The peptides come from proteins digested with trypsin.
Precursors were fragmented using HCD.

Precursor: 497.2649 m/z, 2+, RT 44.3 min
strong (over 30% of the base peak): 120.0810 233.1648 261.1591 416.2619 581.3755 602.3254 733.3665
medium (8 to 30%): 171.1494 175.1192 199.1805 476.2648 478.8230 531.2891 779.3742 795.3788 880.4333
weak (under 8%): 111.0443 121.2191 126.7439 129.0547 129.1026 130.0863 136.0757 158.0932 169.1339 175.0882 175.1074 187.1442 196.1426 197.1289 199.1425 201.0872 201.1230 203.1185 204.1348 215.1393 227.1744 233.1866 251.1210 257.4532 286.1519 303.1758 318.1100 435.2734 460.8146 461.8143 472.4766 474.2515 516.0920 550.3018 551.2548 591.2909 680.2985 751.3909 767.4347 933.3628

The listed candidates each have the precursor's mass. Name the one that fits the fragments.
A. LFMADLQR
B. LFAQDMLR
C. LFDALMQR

Option A.

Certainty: 99%
Peak identities: 733.3665 is y6; 233.1648 is a2; 120.0810 is F immonium; 416.2619 is y3; 602.3254 is y5; 261.1591 is b2; 175.1192 is y1; 880.4333 is y7; 531.2891 is y4; 286.1519 is y2-17; 318.1100 is internal-MAD; 303.1758 is y2; 158.0932 is y1-17